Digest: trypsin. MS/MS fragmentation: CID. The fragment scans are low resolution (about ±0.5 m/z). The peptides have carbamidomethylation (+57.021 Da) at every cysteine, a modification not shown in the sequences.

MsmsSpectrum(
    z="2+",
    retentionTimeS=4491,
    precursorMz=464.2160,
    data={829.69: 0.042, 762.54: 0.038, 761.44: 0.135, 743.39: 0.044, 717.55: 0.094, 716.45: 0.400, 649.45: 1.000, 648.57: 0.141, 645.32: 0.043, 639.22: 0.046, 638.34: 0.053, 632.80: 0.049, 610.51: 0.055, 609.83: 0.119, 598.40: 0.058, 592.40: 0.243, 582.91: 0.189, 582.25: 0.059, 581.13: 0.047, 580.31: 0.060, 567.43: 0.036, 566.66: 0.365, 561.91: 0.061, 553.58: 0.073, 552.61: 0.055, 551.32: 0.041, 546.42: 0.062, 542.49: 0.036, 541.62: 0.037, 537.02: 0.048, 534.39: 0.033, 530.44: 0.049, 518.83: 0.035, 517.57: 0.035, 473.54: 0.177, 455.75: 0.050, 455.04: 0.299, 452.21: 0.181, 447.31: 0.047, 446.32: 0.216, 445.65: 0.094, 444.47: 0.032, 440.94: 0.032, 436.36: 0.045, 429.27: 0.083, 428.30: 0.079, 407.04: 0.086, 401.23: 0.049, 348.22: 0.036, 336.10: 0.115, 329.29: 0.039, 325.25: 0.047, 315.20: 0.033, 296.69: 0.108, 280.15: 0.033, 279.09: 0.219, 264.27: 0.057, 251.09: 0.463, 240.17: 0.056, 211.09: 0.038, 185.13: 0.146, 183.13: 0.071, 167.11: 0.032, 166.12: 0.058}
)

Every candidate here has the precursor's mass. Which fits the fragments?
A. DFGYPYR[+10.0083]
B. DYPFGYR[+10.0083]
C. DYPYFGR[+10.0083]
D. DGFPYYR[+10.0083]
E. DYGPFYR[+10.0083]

DYGPFYR[+10.0083] (E). Per candidate, the matched b and y ions number 6 for A, 9 for B, 7 for C, 5 for D and 11 for E.

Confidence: good
Fragment ions: 185.13 -> y1, 251.09 -> a2, 279.09 -> b2, 296.69 -> y4++, 336.10 -> b3, 348.22 -> y2, 407.04 -> y6++, 455.04 -> precursor-H2O++, 580.31 -> b5, 592.40 -> y4, 649.45 -> y5, 743.39 -> b6